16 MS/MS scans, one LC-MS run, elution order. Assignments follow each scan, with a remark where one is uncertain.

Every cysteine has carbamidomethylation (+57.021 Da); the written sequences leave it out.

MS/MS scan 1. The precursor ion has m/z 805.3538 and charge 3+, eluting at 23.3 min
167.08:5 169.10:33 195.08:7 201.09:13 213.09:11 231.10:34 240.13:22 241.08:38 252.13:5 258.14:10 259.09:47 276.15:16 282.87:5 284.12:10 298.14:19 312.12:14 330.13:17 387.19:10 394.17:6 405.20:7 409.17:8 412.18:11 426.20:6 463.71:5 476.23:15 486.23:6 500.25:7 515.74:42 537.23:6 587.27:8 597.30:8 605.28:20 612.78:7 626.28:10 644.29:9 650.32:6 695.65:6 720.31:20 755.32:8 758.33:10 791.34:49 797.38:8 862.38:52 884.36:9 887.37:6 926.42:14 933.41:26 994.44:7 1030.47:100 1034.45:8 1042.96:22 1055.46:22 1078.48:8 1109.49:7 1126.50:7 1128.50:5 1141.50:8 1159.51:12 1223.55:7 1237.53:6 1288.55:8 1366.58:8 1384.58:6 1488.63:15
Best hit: unknown

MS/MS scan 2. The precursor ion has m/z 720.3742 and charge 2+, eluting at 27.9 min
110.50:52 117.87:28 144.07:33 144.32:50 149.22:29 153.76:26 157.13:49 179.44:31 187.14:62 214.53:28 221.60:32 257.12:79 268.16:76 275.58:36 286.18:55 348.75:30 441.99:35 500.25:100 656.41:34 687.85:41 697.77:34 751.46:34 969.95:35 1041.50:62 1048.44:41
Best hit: TLAIELWSEYSK
Conf.: 0.45
Fragment annotation: 1041.50 = y8 | 286.18 = b3 | 268.16 = b3-18 | 187.14 = a2

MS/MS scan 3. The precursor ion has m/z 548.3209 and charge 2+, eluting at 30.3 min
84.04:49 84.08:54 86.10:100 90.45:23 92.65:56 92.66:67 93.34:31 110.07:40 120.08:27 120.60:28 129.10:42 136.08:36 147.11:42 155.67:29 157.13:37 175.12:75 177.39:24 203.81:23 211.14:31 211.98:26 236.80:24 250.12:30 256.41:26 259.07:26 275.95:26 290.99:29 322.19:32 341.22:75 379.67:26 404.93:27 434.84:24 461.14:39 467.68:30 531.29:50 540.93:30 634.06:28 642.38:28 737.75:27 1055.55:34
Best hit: no peptide assigned

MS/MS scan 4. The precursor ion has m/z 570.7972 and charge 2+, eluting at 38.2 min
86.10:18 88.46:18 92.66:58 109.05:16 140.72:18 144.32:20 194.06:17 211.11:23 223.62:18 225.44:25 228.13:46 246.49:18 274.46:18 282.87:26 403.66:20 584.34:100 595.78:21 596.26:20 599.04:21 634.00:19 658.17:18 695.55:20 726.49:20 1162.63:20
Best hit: not identified

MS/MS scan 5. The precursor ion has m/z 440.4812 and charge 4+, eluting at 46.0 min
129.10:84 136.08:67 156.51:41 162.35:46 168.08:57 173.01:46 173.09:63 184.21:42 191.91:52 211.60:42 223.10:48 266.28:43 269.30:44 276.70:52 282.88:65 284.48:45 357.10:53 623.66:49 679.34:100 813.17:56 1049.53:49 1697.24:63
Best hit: no reliable match

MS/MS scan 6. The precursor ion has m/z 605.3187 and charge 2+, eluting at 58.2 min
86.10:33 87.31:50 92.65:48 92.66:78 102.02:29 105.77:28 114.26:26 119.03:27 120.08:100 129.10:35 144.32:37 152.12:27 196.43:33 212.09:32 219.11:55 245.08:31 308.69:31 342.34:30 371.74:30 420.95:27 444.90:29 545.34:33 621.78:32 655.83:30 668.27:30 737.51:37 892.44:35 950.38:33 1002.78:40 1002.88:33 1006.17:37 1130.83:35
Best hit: unassigned

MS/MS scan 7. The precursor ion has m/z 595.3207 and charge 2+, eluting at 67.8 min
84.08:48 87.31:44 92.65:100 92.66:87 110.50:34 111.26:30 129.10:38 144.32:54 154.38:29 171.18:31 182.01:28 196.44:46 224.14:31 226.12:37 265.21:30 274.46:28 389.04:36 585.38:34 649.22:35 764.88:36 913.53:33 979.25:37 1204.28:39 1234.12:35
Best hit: unknown

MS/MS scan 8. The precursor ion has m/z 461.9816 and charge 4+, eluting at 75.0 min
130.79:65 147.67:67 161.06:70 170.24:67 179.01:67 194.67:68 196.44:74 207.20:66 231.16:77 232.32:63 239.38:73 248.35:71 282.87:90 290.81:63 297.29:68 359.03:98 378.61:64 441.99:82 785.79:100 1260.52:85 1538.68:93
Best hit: no reliable match

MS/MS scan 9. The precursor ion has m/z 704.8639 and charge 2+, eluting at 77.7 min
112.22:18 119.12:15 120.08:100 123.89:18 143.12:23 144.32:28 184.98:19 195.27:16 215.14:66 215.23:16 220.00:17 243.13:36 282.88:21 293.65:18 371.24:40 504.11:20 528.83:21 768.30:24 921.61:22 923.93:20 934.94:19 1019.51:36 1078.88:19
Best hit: no reliable match

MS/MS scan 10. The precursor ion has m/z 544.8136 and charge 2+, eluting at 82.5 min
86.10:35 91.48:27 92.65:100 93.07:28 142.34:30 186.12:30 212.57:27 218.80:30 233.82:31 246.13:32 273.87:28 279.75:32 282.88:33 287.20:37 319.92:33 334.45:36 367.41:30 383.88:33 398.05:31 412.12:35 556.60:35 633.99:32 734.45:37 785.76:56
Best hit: not identified

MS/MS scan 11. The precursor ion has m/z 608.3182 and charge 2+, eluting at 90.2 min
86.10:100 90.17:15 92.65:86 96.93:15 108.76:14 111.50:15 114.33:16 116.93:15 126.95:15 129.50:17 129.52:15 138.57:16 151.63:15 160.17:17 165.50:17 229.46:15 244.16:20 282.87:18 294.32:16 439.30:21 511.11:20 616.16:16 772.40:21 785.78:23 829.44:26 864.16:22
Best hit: unassigned

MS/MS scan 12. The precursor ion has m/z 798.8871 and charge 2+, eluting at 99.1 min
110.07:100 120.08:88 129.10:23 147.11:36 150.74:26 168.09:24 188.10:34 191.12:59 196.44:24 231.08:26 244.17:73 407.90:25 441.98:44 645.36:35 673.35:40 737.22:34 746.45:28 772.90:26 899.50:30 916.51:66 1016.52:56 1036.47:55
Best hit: unassigned

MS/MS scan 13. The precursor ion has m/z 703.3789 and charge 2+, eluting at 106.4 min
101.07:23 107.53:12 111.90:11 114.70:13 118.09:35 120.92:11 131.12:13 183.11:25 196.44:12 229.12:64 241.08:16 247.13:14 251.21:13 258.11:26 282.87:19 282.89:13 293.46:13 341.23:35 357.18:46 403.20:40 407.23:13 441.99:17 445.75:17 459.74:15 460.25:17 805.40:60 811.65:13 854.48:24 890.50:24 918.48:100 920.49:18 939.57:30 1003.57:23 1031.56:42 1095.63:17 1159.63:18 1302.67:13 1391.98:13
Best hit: no reliable match

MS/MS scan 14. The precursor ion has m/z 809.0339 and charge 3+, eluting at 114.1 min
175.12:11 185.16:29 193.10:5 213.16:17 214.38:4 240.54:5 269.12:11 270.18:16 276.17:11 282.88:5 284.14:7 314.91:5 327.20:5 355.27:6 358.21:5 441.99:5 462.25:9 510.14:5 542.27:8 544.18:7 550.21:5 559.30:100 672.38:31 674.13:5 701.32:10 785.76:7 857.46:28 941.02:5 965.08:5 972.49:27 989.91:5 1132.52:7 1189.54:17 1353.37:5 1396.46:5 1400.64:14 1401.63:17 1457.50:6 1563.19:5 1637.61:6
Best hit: no reliable match

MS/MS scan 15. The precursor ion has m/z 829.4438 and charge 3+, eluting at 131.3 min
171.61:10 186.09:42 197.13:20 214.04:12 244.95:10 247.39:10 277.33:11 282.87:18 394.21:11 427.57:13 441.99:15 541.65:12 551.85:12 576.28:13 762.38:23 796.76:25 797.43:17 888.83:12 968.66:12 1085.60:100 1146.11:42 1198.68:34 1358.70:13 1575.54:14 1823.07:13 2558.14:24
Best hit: NAASLKVVTNSTQSTGVSQPLLDR
Conf.: 0.40
Fragment annotation: 186.09 = b2 | 1085.60 = b11

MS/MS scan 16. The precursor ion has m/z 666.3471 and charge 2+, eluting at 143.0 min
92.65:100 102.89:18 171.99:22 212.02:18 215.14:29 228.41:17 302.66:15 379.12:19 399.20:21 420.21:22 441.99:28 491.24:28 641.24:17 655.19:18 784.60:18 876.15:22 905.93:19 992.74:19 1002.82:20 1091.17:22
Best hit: none found

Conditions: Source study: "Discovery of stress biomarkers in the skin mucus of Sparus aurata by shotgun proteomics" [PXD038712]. Sample from Sparus aurata. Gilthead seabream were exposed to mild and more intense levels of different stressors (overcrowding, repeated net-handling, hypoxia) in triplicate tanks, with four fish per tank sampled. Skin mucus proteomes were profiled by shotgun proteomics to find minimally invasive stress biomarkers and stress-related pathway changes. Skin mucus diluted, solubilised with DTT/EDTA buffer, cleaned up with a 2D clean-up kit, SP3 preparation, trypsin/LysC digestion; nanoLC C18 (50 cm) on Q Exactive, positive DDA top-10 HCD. Experimental condition: material: skin mucus; treatment: hypoxia. Enzyme: trypsin. The mass spectrometer used for acquisition was Q Exactive.